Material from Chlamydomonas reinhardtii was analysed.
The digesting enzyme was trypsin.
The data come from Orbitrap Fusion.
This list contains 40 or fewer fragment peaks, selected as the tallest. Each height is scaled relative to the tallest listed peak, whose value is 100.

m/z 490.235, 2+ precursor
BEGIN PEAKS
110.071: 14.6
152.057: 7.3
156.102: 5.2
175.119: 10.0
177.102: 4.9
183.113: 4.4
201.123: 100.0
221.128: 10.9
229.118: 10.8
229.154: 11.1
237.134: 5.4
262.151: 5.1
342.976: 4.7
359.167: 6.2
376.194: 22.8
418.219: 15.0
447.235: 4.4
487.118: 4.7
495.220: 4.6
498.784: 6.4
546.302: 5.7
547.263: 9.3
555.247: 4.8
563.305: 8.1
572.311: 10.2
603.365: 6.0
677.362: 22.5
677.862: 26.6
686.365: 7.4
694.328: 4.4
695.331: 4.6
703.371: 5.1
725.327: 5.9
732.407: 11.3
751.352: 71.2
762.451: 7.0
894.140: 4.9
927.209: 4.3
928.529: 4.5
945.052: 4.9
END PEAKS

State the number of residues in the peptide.
The peptide has 8 residues.

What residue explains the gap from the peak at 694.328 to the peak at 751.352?
The distance between the peaks is 57.024, which fits the residue mass of glycine (G), 57.021.

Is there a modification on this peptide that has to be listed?
None to report.

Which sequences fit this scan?
1. DIGFEGWR | 0.99

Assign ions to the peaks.
y1 at 175.119; a2 at 201.123; b2 at 229.118; y3 at 418.219; y4 at 547.263; y5 at 694.328; y6 at 751.352

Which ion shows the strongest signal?
Assignment for m/z 201.123: a2, i.e. the first 2 residues (DI), charge 1+, minus CO.

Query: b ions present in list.
b2.

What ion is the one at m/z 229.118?
You are looking at b2 at m/z 229.118, which corresponds to the first 2 residues (DI), charge 1+.